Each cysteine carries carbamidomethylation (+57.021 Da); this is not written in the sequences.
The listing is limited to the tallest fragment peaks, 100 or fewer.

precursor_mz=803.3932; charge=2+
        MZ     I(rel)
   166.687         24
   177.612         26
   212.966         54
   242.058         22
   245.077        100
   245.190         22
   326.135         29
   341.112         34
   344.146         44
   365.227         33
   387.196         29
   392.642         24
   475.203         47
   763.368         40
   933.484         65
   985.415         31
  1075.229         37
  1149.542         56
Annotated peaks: [(387.196, "y3+ +PDR"), (763.368, "y6+ +QTF"), (933.484, "y8+ +GI"), (1149.542, "y10+ +TD"), (245.077, "b2+ +ED"), (344.146, "b3+ +V"), (326.135, "b3-H2O+")]
Match: EDVLTDGIQTFPDR
Estimated confidence: 0.90
Mods: none; Monoisotopic mass: 1604.7682 Da; Precursor mass error: +2.3 ppm; Neutral mass: 1604.772 Da; Order taken from the database: E1-D2, T5-D6, G7-I8, Q9-F11, P12-R14

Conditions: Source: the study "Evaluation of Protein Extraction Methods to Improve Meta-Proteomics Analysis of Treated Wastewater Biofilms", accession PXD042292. Cleaved with trypsin. What were the spectra measured on? Q Exactive HF.